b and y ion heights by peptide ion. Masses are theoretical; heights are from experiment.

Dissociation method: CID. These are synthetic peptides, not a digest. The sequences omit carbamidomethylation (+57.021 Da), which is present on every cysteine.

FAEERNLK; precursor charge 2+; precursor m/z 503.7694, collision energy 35
147.113 [100][y1]  219.113 [450][b2]  260.197 [100][y2]  317.153 [10][b5++]
330.195 [180][y5++]  348.155 [120][b3]  374.240 [170][y3]  394.717 [569][y6++]
430.235 [609][y7++]  430.717 [340][b7++]  477.198 [190][b4]  530.341 [440][y4]
633.299 [150][b5]  659.383 [579][y5]  747.342 [290][b6]  788.426 [789][y6]
859.463 [190][y7]  860.426 [999][b7]

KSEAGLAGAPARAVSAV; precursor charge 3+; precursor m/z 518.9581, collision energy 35
189.123 [30][y2]  276.155 [120][y3]  329.182 [20][b7++]  357.693 [30][b8++]
385.730 [539][y8++]  393.211 [300][b9++]  421.248 [10][y9++]  449.759 [60][y10++]
477.256 [10][b11++]  485.277 [20][y11++]  555.307 [20][b12++]  586.320 [20][b6]
590.825 [30][b13++]  602.362 [10][y6]  640.359 [549][b14++]  657.357 [40][b7]
673.399 [20][y7]  683.875 [170][b15++]  714.378 [80][b8]  719.394 [999][b16++]
770.452 [320][y8]  785.415 [200][b9]

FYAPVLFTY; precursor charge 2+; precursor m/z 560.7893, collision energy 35
182.081 [90][y1]  283.129 [260][y2]  311.139 [70][b2]  382.176 [100][b3]
430.197 [789][y3]  479.229 [80][b4]  543.281 [380][y4]  578.297 [160][b5]
642.350 [20][y5]  691.381 [999][b6]  739.403 [180][y6]  810.440 [40][y7]
838.450 [380][b7]  939.497 [180][b8]

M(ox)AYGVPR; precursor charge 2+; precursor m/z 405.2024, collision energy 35
175.119 [80][y1]  219.080 [390][b2]  272.172 [839][y2]  296.166 [60][y5++]
371.240 [90][y3]  382.143 [529][b3]  428.262 [969][y4]  439.165 [50][b4]
538.233 [290][b5]  591.325 [999][y5]  635.286 [20][b6]  662.362 [80][y6]

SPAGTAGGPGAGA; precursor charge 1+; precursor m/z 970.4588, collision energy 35
372.188 [92][y5]  429.209 [184][y6]  485.235 [379][b6]  486.231 [172][y7]
557.268 [115][y8]  599.278 [161][b8]  696.331 [69][b9]  715.337 [276][y10]
786.374 [402][y11]  824.390 [999][b11]  881.411 [666][b12]  883.427 [115][y12]

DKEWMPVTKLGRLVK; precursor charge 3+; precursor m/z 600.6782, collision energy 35
244.129 [60][b2]  258.187 [10][y4++]  286.698 [10][y5++]  343.240 [20][y6++]
373.172 [100][b3]  407.287 [20][y7++]  457.811 [30][y8++]  494.234 [20][b8++]
507.345 [20][y9++]  515.366 [20][y4]  555.872 [130][y10++]  558.281 [160][b9++]
559.251 [40][b4]  572.388 [130][y5]  614.823 [20][b10++]  621.392 [180][y11++]
643.334 [20][b11++]  685.472 [110][y6]  690.292 [50][b5]  714.431 [719][y12++]
721.385 [20][b12++]  777.927 [30][b13++]  778.953 [999][y13++]  787.344 [20][b6]
813.567 [30][y7]  827.461 [120][b14++]  843.000 [20][y14++]  886.413 [20][b7]
914.615 [30][y8]  987.460 [10][b8]  1110.736 [30][y10]

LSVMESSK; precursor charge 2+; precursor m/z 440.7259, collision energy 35
147.113 [10][y1]  201.123 [290][b2]  234.145 [20][y2]  300.192 [40][b3]
321.177 [60][y3]  340.668 [100][y6++]  384.184 [30][y7++]  431.232 [70][b4]
450.219 [100][y4]  560.275 [20][b5]  581.260 [490][y5]  680.328 [999][y6]
767.360 [280][y7]

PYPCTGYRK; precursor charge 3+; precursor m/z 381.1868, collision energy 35
233.642 [310][y3++]  261.123 [120][b2]  262.153 [30][y4++]  392.692 [30][y6++]
441.219 [999][y7++]  466.277 [10][y3]  523.299 [230][y4]  624.346 [30][y5]